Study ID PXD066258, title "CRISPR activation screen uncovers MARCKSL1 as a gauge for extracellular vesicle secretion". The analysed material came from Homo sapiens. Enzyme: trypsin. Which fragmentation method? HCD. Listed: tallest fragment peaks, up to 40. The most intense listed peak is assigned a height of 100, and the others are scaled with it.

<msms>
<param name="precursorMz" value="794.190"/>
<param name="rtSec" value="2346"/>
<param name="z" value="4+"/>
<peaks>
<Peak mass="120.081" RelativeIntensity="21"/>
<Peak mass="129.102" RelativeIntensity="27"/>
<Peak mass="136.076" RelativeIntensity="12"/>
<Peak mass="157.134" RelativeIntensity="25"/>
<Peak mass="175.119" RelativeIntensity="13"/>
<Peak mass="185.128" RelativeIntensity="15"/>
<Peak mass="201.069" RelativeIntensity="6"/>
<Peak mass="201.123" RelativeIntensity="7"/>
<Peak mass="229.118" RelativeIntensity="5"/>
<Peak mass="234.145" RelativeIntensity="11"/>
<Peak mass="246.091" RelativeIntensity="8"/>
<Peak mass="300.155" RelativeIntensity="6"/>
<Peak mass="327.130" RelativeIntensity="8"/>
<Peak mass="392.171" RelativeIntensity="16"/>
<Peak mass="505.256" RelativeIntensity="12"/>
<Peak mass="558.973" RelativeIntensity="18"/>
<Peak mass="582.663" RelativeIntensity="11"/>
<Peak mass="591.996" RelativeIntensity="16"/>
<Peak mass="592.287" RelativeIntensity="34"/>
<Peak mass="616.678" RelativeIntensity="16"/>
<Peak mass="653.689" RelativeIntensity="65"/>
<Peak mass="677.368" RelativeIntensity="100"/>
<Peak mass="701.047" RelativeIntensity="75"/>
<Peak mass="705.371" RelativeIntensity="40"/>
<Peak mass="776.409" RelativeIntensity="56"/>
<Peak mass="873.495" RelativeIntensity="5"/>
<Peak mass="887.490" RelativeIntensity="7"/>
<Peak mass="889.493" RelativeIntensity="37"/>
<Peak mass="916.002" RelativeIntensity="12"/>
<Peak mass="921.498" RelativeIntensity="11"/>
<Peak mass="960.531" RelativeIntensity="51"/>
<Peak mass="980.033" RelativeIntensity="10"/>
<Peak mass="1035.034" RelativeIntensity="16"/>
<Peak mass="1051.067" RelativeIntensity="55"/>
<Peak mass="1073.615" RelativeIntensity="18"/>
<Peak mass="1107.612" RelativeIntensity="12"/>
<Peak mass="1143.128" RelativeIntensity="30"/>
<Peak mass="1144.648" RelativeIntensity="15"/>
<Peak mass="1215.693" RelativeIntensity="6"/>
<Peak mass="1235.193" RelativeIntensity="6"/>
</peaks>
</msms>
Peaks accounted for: internal-AI-CO (157.134), y1 (175.119), internal-AI (185.128), internal-LS (201.123), y3 (392.171), y4 (505.256), b17+++ (558.973), b18+++ (591.996), y5 (592.287), b20+++ (653.689), b21+++ (677.368), b22+++ (701.047), y6 (705.371), y7 (776.409), b18++ (887.490), y8 (889.493), b19++ (916.002), y9 (960.531), b20++ (980.033), b22++ (1051.067), y10 (1073.615), b23++ (1107.612), b24++ (1143.128), y11 (1144.648), y12 (1215.693), b26++ (1235.193)
Putative IDs:
#1 GRVRPGETLLIHSGSGGVGQAAIAIALSLGC[Carbamidomethyl]R 90%
Chemical formula: C135H233N45O41S; Bond coverage: 14 of 31; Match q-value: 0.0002; Taxon: Homo sapiens; Precursor neutral mass: 3172.731 Da